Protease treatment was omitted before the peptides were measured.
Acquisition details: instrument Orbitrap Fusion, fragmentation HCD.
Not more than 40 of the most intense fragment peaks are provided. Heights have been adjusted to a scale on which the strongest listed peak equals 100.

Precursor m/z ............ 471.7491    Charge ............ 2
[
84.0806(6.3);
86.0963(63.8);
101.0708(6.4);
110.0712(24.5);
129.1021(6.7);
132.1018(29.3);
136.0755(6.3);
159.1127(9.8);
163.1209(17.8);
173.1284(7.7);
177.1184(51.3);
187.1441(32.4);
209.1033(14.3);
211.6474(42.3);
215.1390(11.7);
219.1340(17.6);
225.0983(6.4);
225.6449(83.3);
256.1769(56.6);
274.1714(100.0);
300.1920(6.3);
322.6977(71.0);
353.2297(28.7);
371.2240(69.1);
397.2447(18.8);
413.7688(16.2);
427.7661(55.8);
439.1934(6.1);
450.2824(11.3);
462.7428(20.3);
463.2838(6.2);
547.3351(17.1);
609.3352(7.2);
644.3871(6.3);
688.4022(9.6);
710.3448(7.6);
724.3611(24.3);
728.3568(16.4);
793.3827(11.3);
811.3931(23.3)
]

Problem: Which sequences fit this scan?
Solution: TLAHSVDSL 99%

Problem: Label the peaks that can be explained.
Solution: 86.0963 immonium L/I, 110.0712 immonium H, 132.1018 y1, 187.1441 a2, 215.1390 b2, 219.1340 y2, 439.1934 internal HSVD, 462.7428 prec-H2O^2, 609.3352 b6, 710.3448 y7-H2O, 724.3611 b7, 728.3568 y7, 793.3827 b8-H2O, 811.3931 b8
Likely co-fragmented peptide: RVPPPPPIA [z=2] - 256.1769 b2, 300.1920 y3, 353.2297 b3, 397.2447 y4, 450.2824 b4, 547.3351 b5, 644.3871 b6, 688.4022 y7